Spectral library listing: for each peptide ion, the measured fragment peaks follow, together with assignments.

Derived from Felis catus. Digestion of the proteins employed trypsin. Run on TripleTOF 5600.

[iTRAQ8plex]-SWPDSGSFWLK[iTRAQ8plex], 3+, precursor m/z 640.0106
103.056 3; 129.103 4;
130.066 14; 130.087 3;
132.082 15; 136.076 3;
139.088 10; 141.094 9;
142.065 3; 143.107 5;
145.105 5; 147.111 9;
149.117 9; 157.098 4;
159.092 100 [imm(W)]; 170.061 9;
175.088 6; 185.093 3;
187.088 7; 200.147 2;
201.184 12; 203.184 24;
205.192 22; 207.113 3;
211.109 4; 213.087 13 [PD internal];
213.115 4; 219.195 9;
221.195 17; 223.201 15;
229.121 3; 231.126 3;
255.150 4; 272.177 7;
282.108 2 [PDS-H2O internal]; 300.118 5 [PDS internal];
305.206 12; 305.220 3;
306.161 5; 323.221 2;
334.156 5; 339.131 3;
362.226 4; 364.239 2;
374.228 30; 392.239 38 [b1];
418.295 2; 426.160 5;
444.170 2 [PDSGS internal]; 450.312 4;
451.312 94 [y1]; 452.290 2;
461.300 2; 516.315 2;
532.294 2; 532.312 8;
550.320 26 [a2]; 560.304 24 [b2-H2O];
561.288 2; 563.243 2;
563.382 2; 564.396 65 [y2];
565.367 2; 577.314 2;
578.320 52 [b2]; 579.302 4;
733.454 3 [y3-NH3]; 749.331 2;
750.474 20 [y3]; 751.458 3;
790.364 5; 790.396 18 [b4];
877.410 3; 877.435 2 [b5];
897.553 2 [y4]; 934.428 4;
934.452 7 [b6]; 934.471 4;
993.466 2; 993.486 4 [a7];
993.511 3; 1003.472 23 [b7-H2O];
1004.441 4; 1004.516 2;
1021.419 2; 1021.476 13 [b7];
1021.511 3; 1022.458 3;
1022.499 6; 1122.535 3;
1140.531 6; 1140.570 3;
1141.556 2; 1150.491 3;
1150.527 7; 1150.555 4 [b8-H2O];
1168.488 3; 1168.514 8;
1168.539 8; 1168.573 10 [b8]
Reliability: very strong

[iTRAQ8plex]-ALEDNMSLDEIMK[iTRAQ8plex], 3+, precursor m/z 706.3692
102.057 4; 104.055 11 [imm(M)];
129.104 13; 136.077 15;
139.089 9; 141.096 7;
143.107 22; 145.104 21;
147.112 14; 149.118 7;
157.098 6; 159.104 5;
173.129 14 [SL-CO internal]; 175.120 6;
183.112 9 [SL-H2O internal]; 185.056 6;
186.126 6; 197.129 7;
201.072 5; 201.123 13 [SL internal];
201.185 44; 203.186 24;
205.193 18; 211.107 5;
215.121 7; 217.080 7;
219.082 4; 219.149 5;
219.195 37; 221.196 13;
223.204 13; 228.135 11;
229.120 17 [LD internal]; 230.078 8 [DN internal];
233.129 8; 244.162 9;
244.173 10; 245.080 27;
261.122 5; 304.229 4;
305.210 19 [tag ion]; 312.154 5;
316.153 15; 325.149 4;
342.175 7; 348.256 5 [a1];
358.158 8 [LED internal]; 364.175 6;
374.207 4; 376.247 71 [b1];
377.242 5; 418.288 8;
445.182 4; 451.316 87 [y1];
461.245 5; 461.337 10 [a2];
489.325 38 [b2]; 489.346 11;
538.333 5; 582.357 84 [y2];
583.346 10; 590.384 5 [a3];
618.355 13; 618.381 28 [b3];
651.439 6; 665.319 5;
695.427 12; 695.451 8 [y3];
733.372 19; 733.395 27 [b4];
733.415 22; 762.365 4;
806.494 4; 819.448 4 [a5];
824.471 6; 824.490 8 [y4];
830.401 5; 847.398 8;
847.442 100 [b5]; 847.481 20;
848.468 6; 939.484 10;
939.510 6 [y5]; 939.529 8;
978.479 18; 978.493 6 [b6];
978.505 9; 1030.482 6;
1047.502 49 [b7-H2O]; 1047.558 6;
1048.487 7 [b7-NH3]; 1065.491 7;
1065.517 12 [b7]; 1065.552 7;
1276.605 5 [b9-NH3]; 1293.570 7;
1293.606 4; 1293.646 7 [b9];
1422.668 8 [b10]; 1422.708 5
Reliability: very strong